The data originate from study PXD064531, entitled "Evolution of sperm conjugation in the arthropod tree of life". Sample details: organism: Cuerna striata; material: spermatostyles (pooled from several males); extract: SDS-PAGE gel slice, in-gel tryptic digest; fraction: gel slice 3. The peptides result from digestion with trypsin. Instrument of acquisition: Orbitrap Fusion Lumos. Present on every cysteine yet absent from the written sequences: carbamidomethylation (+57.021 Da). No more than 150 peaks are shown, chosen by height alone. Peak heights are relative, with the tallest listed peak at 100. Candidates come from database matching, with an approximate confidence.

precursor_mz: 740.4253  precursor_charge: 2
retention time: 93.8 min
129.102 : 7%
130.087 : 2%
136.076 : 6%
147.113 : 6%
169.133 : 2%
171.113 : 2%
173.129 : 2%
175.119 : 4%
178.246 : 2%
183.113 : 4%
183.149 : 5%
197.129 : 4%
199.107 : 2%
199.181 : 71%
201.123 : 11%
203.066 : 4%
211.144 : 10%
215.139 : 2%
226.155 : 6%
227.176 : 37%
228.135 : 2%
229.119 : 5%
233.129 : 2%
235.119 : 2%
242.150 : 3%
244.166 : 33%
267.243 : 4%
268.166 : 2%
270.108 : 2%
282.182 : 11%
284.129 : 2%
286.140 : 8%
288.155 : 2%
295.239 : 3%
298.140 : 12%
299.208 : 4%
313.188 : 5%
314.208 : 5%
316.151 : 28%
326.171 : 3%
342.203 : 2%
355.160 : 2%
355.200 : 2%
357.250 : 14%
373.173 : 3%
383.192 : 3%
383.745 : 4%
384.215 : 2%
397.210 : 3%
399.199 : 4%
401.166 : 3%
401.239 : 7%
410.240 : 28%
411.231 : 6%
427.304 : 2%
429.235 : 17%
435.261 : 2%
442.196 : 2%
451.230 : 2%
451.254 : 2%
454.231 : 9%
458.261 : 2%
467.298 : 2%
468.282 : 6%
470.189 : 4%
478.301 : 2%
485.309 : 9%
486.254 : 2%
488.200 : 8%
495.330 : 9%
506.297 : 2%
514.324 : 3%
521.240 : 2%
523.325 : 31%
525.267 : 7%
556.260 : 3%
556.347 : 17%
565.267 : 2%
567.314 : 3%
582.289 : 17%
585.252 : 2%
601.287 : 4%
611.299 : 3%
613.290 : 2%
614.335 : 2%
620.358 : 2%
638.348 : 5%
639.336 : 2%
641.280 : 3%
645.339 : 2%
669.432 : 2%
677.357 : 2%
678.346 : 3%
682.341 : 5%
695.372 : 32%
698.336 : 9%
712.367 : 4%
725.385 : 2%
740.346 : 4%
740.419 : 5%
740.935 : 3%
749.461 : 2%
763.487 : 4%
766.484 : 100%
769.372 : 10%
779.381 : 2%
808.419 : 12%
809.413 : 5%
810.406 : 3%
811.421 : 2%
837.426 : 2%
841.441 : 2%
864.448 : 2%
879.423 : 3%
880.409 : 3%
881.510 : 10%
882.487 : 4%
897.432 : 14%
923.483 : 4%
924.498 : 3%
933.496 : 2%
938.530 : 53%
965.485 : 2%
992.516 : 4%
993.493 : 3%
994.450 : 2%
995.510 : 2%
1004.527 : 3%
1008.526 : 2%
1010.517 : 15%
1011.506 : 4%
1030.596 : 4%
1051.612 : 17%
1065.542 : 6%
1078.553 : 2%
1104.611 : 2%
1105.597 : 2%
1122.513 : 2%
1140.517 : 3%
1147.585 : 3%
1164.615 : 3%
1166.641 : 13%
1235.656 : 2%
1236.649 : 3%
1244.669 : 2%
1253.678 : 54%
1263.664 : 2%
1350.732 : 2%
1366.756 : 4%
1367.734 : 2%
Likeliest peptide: ILSDLGDPLAQLPK
Probability correct: 0.99
Competing matches: none in contention
Modifications: none
Monoisotopic mass: 1478.8344 Da
Matched intensity: 64%
Bond coverage: 13 of 13
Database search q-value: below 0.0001
Observed mass: 1478.836 Da
Residues the ladder does not order: none
Peaks accounted for:
y1-H2O: 129.102
y1-NH3: 130.087
y1: 147.113
int LG: 171.113
int LS-CO: 173.129
int LS-H2O: 183.113
int PL-CO: 183.149
a2: 199.181
int LS: 201.123
int SD: 203.066
int PL: 211.144
y2-H2O: 226.155
b2: 227.176
int DL: 229.119
int QL: 242.150
y2: 244.166
int GDP: 270.108
int PLA: 282.182
int DLG: 286.140
int LSD-H2O: 298.140
int LAQ: 313.188
b3: 314.208
int LSD: 316.151
int DPL: 326.171
y3: 357.250
int SDLG: 373.173
int LGDP: 383.192
y7++: 383.745
int DPLA: 397.210
int DLGD: 401.166
a4: 401.239
int PLAQ: 410.240
b4: 429.235
y4-H2O: 467.298
y4-NH3: 468.282
y4: 485.309
int PLAQL: 523.325
y5: 556.347
y6: 669.432
y7-NH3: 749.461
y7: 766.484
b8: 811.421
y8: 881.510
b9: 924.498
y9: 938.530
y10: 1051.612
b11-H2O: 1105.597
y11: 1166.641
y12-H2O: 1235.656
y12-NH3: 1236.649
y12: 1253.678
y13: 1366.756